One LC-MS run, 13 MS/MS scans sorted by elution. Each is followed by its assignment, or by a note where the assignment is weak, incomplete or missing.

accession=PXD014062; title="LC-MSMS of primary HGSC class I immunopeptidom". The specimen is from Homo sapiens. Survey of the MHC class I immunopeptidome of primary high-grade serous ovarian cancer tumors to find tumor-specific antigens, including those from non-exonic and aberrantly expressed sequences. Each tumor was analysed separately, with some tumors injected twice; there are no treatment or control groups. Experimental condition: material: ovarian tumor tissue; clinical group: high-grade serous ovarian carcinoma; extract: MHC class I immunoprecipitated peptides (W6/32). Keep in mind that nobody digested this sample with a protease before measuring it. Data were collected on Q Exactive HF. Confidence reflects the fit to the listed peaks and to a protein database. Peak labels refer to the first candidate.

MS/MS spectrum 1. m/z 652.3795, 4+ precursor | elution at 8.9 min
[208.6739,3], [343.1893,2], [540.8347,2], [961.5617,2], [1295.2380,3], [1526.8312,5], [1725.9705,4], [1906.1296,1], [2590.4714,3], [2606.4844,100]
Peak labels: 343.1893 is y5^2+, 1526.8312 is y13, 1725.9705 is y15 +AK, 540.8347 is b10^2+, 961.5617 is b18^2+, 2606.4844 is prec
Peptide: PKRKAKGDAKGDKAKVKDEPQRR
Probability: 0.60

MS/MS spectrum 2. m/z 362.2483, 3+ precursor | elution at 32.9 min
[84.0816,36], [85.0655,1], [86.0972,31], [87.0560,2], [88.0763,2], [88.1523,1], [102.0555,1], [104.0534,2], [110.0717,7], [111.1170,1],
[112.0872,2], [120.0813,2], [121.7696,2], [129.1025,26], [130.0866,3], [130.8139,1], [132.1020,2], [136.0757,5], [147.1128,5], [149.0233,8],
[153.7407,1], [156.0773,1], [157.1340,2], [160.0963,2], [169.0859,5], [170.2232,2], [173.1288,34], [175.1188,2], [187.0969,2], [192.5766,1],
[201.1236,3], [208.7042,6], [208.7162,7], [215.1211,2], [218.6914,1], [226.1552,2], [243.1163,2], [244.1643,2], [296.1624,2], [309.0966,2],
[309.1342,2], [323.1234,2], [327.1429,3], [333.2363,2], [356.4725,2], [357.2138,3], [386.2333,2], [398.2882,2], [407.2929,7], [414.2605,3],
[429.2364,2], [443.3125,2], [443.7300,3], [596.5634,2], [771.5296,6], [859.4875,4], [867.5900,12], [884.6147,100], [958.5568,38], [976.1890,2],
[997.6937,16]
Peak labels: 147.1128 is y1 +K, 771.5296 is y6, 884.6147 is y7 +L, 997.6937 is y8 +L, 333.2363 is y8^3+, 201.1236 is b2 +SL, 867.5900 is b7, 129.1025 is y1-H2O, 130.0866 is y1-NH3, 173.1288 is a2, 398.2882 is RKL internal, 84.0816 is immonium K-NH3, 86.0972 is immonium L/I, 112.0872 is immonium R-NH3
Peptide: SLLRRKLAK
Probability: 0.55
Could also be: SIAKIIRRK (prob. 0.45)
Another sequence also explains some of the peaks.

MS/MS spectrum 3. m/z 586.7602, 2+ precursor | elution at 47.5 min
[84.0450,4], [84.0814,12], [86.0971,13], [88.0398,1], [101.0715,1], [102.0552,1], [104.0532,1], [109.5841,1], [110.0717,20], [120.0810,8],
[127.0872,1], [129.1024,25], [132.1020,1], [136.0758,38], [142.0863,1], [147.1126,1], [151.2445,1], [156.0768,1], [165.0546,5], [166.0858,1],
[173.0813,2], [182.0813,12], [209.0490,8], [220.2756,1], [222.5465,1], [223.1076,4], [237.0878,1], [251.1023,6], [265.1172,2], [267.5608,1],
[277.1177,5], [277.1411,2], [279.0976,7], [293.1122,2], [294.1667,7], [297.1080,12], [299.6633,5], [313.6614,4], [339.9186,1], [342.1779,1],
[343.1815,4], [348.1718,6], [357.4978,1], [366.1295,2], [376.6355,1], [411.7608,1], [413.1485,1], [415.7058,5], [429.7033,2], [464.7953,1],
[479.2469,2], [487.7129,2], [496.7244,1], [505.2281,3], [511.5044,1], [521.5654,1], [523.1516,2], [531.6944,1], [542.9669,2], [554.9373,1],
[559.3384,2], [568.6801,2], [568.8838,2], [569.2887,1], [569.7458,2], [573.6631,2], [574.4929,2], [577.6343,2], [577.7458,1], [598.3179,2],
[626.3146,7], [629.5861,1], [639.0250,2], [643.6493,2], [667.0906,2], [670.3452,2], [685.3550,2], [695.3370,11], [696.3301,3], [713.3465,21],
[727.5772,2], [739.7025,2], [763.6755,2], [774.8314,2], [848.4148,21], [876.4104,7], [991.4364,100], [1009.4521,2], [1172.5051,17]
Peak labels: 182.0813 is y1 +Y, 297.1080 is y2 +D, 294.1667 is b2 +HR, 479.2469 is b4 +QG, 626.3146 is b5 +F, 313.6614 is b5^2+, 713.3465 is b6 +S, 876.4104 is b7 +Y, 991.4364 is b8 +D, 279.0976 is y2-H2O, 277.1411 is b2-NH3, 695.3370 is b6-H2O, 348.1718 is b6-H2O^2+, 429.7033 is b7-H2O^2+, 487.7129 is b8-NH3^2+, 598.3179 is a5, 685.3550 is a6, 848.4148 is a7, 1172.5051 is prec, 223.1076 is SY-CO internal, 251.1023 is SY internal, 366.1295 is SYD internal, 84.0450 is immonium Q-NH3, 88.0398 is immonium D, 101.0715 is immonium Q, 110.0717 is immonium H, 120.0810 is immonium F, 136.0758 is immonium Y
Peptide: HRQGFSYDY
Probability: 0.99

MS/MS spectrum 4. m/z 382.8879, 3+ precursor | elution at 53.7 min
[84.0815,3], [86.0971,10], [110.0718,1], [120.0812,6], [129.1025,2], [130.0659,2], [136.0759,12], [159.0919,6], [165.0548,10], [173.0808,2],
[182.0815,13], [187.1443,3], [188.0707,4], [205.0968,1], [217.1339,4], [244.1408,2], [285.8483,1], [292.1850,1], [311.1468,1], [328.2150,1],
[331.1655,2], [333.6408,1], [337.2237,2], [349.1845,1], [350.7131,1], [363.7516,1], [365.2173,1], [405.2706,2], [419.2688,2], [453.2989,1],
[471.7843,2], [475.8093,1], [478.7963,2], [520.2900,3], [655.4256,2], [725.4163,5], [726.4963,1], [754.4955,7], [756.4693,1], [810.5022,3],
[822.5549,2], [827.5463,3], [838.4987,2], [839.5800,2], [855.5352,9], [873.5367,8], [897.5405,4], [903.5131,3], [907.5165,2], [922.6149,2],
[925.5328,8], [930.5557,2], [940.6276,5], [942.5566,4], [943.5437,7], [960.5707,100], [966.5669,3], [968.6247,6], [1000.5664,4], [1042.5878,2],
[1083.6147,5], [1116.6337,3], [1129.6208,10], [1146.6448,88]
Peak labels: 205.0968 is y1 +W, 903.5131 is y7, 244.1408 is b2 +SR, 855.5352 is b7, 942.5566 is b8 +S, 471.7843 is b8^2+, 1042.5878 is y8-NH3, 725.4163 is b6-NH3, 838.4987 is b7-NH3, 419.2688 is b7-H2O^2+, 925.5328 is b8-NH3, 1146.6448 is prec, 86.0971 is immonium L/I, 159.0919 is immonium W
Peptide: SRSRVRLSW
Probability: 0.90

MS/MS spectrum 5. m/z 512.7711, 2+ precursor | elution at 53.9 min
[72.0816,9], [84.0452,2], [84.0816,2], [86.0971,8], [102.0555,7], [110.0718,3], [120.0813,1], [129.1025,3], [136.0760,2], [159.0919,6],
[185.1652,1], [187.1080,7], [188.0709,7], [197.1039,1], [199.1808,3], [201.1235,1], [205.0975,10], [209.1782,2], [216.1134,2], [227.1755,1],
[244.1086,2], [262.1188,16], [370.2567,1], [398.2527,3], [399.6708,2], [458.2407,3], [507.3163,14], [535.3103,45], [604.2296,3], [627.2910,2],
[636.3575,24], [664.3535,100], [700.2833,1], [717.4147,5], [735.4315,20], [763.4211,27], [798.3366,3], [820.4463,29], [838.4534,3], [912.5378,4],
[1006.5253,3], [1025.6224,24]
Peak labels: 205.0975 is y1 +W, 262.1188 is y2 +G, 627.2910 is y5 +HEV, 398.2527 is b4, 535.3103 is b5 +H, 664.3535 is b6 +E, 763.4211 is b7 +V, 820.4463 is b8 +G, 244.1086 is y2-H2O, 197.1039 is b2-NH3, 370.2567 is a4, 507.3163 is a5, 636.3575 is a6, 735.4315 is a7, 72.0816 is immonium V, 84.0452 is immonium E-H2O, 86.0971 is immonium L/I, 102.0555 is immonium E, 110.0718 is immonium H, 159.0919 is immonium W
Peptide: GRLAHEVGW
Probability: 0.99

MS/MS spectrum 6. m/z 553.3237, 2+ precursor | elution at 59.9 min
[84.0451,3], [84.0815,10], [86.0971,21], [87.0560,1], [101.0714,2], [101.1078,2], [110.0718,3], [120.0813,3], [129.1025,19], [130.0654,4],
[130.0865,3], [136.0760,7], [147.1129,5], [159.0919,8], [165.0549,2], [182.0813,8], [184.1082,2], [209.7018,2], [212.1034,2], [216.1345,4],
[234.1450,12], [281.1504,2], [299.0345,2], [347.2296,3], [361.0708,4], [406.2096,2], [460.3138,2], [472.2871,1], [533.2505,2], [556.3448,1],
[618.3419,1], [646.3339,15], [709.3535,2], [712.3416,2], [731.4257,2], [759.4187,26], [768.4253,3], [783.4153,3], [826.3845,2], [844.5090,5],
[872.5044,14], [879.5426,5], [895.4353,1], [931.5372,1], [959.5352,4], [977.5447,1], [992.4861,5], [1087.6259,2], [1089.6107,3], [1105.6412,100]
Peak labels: 147.1129 is y1 +K, 234.1450 is y2 +S, 347.2296 is y3 +L, 460.3138 is y4 +L, 533.2505 is b5, 646.3339 is b6 +I, 759.4187 is b7 +L, 872.5044 is b8 +L, 959.5352 is b9 +S, 129.1025 is y1-H2O, 130.0865 is y1-NH3, 216.1345 is y2-H2O, 931.5372 is y9-H2O, 618.3419 is a6, 731.4257 is a7, 844.5090 is a8, 1105.6412 is prec, 84.0815 is immonium K-NH3, 86.0971 is immonium L/I, 101.1078 is immonium K
Peptide: RMSASILLSK
Probability: 0.99

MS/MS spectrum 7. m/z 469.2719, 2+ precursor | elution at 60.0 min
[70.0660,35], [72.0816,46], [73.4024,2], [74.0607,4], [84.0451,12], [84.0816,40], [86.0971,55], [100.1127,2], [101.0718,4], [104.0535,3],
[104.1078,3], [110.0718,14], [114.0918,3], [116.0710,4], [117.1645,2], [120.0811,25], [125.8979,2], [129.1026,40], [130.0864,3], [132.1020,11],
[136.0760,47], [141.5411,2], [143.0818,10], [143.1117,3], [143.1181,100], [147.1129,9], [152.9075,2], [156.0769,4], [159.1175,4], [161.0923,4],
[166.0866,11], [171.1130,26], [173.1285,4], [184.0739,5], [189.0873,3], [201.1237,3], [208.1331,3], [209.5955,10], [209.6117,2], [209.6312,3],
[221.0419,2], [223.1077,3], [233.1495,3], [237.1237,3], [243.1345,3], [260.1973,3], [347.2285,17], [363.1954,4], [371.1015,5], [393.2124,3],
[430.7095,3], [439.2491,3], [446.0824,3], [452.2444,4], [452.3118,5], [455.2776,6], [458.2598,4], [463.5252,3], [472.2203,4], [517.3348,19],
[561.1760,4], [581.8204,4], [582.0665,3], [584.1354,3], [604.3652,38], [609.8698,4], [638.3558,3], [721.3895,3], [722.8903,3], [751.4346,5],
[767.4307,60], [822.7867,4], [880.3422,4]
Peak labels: 147.1129 is y1 +K, 260.1973 is y2 +L, 347.2285 is y3 +S, 517.3348 is y5 +GI, 604.3652 is y6 +S, 767.4307 is y7 +Y, 171.1130 is b2 +AV, 129.1026 is y1-H2O, 130.0864 is y1-NH3, 143.1181 is a2, 173.1285 is IS-CO internal, 201.1237 is IS internal, 72.0816 is immonium V, 84.0816 is immonium K-NH3, 86.0971 is immonium L/I, 136.0760 is immonium Y
Peptide: AVYSGISLK
Probability: 0.99

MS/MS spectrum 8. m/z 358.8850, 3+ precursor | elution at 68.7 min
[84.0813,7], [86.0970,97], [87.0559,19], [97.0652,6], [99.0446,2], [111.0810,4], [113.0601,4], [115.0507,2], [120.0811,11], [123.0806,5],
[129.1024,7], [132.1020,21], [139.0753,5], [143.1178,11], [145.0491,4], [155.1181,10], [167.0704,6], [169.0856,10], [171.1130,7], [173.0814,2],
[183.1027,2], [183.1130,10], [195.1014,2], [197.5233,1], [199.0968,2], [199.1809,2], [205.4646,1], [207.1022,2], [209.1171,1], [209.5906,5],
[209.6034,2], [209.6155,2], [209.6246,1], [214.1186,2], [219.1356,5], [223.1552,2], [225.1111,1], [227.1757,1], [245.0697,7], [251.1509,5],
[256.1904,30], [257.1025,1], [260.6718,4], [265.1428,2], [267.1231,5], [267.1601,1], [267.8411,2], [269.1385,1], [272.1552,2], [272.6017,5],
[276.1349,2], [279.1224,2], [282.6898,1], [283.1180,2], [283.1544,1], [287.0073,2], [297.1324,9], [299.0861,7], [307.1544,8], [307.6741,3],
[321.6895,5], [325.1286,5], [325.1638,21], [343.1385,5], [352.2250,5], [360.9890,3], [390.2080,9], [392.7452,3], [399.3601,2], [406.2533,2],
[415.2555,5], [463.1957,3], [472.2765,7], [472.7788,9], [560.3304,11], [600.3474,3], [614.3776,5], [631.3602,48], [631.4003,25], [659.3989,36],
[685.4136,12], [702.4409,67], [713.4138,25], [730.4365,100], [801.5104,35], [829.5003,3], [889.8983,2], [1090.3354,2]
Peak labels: 132.1020 is y1 +L, 560.3304 is b4, 659.3989 is b5 +V, 730.4365 is b6 +A, 829.5003 is b7 +V, 415.2555 is b7^2+, 472.2765 is b8^2+ +N, 272.1552 is b4-NH3^2+, 321.6895 is b5-NH3^2+, 713.4138 is b6-NH3, 406.2533 is b7-H2O^2+, 631.4003 is a5, 702.4409 is a6, 801.5104 is a7, 84.0813 is immonium K-NH3, 86.0970 is immonium L/I, 87.0559 is immonium N, 120.0811 is immonium F
Peptide: KRFQVAVNL
Probability: 0.98

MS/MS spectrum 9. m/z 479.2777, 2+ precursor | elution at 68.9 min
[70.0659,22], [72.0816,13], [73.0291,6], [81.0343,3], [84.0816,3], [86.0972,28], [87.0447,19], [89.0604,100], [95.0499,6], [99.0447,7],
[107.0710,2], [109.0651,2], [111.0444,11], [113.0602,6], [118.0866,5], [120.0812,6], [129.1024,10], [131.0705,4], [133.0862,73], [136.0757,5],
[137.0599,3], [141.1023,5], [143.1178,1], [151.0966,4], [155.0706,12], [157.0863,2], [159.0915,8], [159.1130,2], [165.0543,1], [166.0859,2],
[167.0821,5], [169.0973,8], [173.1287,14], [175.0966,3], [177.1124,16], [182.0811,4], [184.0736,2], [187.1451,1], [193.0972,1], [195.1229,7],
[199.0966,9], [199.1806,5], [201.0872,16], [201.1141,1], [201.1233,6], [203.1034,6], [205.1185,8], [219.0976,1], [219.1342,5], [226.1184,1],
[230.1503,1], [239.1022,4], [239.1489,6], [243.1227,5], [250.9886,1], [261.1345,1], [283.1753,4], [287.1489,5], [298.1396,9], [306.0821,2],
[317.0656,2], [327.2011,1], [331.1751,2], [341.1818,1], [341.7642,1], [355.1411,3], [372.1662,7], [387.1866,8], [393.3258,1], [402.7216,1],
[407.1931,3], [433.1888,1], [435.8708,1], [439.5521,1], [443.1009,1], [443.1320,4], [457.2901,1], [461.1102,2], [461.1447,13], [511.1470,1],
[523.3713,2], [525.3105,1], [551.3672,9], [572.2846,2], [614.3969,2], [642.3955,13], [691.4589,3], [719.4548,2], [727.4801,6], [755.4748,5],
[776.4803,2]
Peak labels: 182.0811 is y1 +Y, 239.1022 is y2 +G, 407.1931 is y4 +PA, 551.3672 is b5, 719.4548 is b7 +PA, 776.4803 is b8 +G, 523.3713 is a5, 691.4589 is a7, 70.0659 is immonium P, 86.0972 is immonium L/I, 136.0757 is immonium Y
Peptide: ARIPLPAGY
Probability: 0.65

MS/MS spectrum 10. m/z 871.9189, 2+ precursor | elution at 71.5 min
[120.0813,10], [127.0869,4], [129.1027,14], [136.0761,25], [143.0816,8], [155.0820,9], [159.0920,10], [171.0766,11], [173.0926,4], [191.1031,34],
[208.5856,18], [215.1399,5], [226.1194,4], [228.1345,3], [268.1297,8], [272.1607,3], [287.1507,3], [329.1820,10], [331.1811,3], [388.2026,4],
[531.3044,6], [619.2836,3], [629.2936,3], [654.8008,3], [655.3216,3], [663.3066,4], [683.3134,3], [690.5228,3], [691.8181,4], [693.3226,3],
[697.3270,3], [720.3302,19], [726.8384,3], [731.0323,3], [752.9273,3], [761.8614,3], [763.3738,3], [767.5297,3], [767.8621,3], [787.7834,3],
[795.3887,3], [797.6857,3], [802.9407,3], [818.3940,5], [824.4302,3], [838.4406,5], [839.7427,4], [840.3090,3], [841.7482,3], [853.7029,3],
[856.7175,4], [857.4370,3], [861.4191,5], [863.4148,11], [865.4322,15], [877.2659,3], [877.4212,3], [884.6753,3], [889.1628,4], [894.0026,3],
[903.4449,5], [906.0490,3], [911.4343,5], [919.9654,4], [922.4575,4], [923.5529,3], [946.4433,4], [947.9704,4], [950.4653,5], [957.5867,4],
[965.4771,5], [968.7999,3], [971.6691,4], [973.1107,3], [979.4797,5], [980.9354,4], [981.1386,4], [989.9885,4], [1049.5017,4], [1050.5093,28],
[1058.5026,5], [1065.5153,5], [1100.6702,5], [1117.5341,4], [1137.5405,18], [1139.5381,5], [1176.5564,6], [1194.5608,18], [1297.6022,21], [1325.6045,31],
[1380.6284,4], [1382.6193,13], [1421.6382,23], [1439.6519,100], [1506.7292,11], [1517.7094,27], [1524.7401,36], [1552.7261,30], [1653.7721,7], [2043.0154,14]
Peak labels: 191.1031 is y2 +TA, 693.3226 is y8, 531.3044 is b5, 865.4322 is b9, 922.4575 is b10 +G, 979.4797 is b11 +G, 1050.5093 is b12 +A, 1137.5405 is b13 +S, 1194.5608 is b14 +G, 1325.6045 is b15 +M, 663.3066 is b15^2+, 1382.6193 is b16 +G, 691.8181 is b16^2+, 1439.6519 is b17 +G, 720.3302 is b17^2+, 1552.7261 is b18 +I, 1653.7721 is b19 +T, 173.0926 is y2-H2O, 287.1507 is b2-NH3, 1176.5564 is b14-H2O, 654.8008 is b15-NH3^2+, 683.3134 is b16-NH3^2+, 1421.6382 is b17-H2O, 767.8621 is b18-H2O^2+, 818.3940 is b19-H2O^2+, 1524.7401 is a18, 863.4148 is prec-NH3^2+, 215.1399 is IT internal, 228.1345 is GGL internal, 272.1607 is GIT internal, 329.1820 is GGIT internal, 120.0813 is immonium F, 136.0761 is immonium Y
Peptide: FRGGLGGGYGGASGMGGITA
Probability: 0.90

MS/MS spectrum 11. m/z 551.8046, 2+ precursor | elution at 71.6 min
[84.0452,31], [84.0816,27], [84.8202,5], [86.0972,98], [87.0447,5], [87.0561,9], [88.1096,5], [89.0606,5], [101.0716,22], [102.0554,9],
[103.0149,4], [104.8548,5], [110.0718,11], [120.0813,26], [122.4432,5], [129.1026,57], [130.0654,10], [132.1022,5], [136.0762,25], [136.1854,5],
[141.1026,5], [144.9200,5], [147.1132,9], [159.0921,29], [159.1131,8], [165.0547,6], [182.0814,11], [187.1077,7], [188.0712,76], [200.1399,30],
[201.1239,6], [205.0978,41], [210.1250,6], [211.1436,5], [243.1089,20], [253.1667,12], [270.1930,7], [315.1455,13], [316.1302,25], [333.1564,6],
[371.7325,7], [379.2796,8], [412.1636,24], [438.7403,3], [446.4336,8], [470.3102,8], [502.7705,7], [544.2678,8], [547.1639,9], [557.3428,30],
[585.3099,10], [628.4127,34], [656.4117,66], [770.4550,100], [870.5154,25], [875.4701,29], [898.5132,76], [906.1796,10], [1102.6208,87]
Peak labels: 205.0978 is y1 +W, 333.1564 is y2 +Q, 270.1930 is b2 +IR, 470.3102 is b4 +SI, 557.3428 is b5 +S, 656.4117 is b6 +V, 770.4550 is b7 +N, 898.5132 is b8 +Q, 315.1455 is y2-H2O, 316.1302 is y2-NH3, 253.1667 is b2-NH3, 628.4127 is a6, 870.5154 is a8, 159.1131 is SV-CO internal, 187.1077 is SV internal, 201.1239 is SI internal, 243.1089 is NQ internal, 84.0452 is immonium Q-NH3, 86.0972 is immonium L/I, 87.0561 is immonium N, 101.0716 is immonium Q, 159.0921 is immonium W
Peptide: IRSISVNQW
Probability: 0.99

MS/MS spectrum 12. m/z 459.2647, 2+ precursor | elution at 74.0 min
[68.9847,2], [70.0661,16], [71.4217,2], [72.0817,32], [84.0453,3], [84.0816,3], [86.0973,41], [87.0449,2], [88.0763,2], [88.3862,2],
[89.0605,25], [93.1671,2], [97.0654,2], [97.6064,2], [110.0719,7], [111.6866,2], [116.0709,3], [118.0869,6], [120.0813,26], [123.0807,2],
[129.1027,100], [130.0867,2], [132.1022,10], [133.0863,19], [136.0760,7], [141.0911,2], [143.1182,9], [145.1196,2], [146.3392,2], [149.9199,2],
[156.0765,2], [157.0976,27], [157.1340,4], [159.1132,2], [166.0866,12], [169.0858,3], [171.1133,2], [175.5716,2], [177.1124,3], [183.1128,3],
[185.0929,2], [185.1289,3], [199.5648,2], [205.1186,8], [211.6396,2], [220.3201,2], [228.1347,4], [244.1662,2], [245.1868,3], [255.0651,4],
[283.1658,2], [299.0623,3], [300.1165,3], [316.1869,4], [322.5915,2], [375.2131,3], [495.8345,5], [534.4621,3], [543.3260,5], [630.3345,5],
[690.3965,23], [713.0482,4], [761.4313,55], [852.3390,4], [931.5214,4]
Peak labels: 132.1022 is y1 +I, 316.1869 is y3 +PS, 543.3260 is y5 +RA, 690.3965 is y6 +F, 761.4313 is y7 +A, 157.0976 is b2 +GV, 228.1347 is b3 +A, 129.1027 is a2, 143.1182 is VA-CO internal, 171.1133 is VA internal, 185.0929 is PS internal, 375.2131 is AFR internal, 70.0661 is immonium P, 72.0817 is immonium V, 86.0973 is immonium L/I, 120.0813 is immonium F
Peptide: GVAFRAPSI
Probability: 0.98

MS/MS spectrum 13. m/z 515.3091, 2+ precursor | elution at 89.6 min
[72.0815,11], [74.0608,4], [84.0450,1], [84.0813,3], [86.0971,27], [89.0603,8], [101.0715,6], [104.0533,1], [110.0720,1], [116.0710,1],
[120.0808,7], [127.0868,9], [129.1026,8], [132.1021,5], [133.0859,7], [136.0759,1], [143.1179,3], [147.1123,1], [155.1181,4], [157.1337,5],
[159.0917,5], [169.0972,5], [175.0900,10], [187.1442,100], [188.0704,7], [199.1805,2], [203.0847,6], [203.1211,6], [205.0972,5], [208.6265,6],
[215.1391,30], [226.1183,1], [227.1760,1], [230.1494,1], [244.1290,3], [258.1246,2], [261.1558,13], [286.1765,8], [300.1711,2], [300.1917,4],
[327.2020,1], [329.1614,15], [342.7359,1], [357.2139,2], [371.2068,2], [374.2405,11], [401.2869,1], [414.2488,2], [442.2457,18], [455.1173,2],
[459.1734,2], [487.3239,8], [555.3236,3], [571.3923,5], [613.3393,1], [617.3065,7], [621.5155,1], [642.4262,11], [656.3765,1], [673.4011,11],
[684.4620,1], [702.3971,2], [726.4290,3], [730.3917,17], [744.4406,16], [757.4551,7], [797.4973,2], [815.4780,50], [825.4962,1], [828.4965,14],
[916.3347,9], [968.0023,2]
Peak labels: 147.1123 is y1 +K, 261.1558 is y2 +N, 374.2405 is y3 +I, 487.3239 is y4 +L, 673.4011 is y5 +W, 744.4406 is y6 +A, 815.4780 is y7 +A, 215.1391 is b2 +TL, 286.1765 is b3 +A, 357.2139 is b4 +A, 656.3765 is b6 +WL, 129.1026 is y1-H2O, 244.1290 is y2-NH3, 74.0608 is a1, 187.1442 is a2, 199.1805 is LI-CO internal, 227.1760 is LI internal, 258.1246 is AW internal, 300.1711 is WL internal, 329.1614 is AAW internal, 371.2068 is AWL internal, 442.2457 is LAAW internal, 84.0813 is immonium K-NH3, 86.0971 is immonium L/I, 159.0917 is immonium W
Peptide: TLAAWLINK
Probability: 0.99